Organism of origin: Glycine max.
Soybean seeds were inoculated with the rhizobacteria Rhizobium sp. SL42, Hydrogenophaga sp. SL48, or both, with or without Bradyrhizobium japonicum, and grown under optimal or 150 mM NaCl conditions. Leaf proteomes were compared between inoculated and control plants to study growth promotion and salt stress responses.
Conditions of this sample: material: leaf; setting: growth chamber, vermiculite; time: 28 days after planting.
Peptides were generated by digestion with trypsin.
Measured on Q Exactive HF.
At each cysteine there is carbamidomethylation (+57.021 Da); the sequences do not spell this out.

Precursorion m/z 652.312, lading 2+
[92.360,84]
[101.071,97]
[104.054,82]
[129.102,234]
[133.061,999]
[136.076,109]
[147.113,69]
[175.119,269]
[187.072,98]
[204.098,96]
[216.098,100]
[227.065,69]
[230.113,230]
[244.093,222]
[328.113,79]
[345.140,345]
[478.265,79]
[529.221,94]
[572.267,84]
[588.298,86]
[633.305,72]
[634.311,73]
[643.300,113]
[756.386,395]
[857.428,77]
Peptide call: KVNDDAITQDAN
Certainty: 99%
Chemical formula: C52H86N16O23
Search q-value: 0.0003
From protein: dCTP pyrophosphatase 1 (LOC100306684, C6T0F8)
Protein positions: 113-124
Precursor neutral mass: 1302.609 Da
Assignments: 133.061 [y1], 756.386 [b7], 345.140 [internal TQD], 230.113 [internal TQ], 244.093 [internal QD], 643.300 [b6], 216.098 [internal QD-CO], 187.072 [y2-NH3], 101.071 [imm(Q)], 204.098 [y2], 572.267 [b5], 857.428 [b8]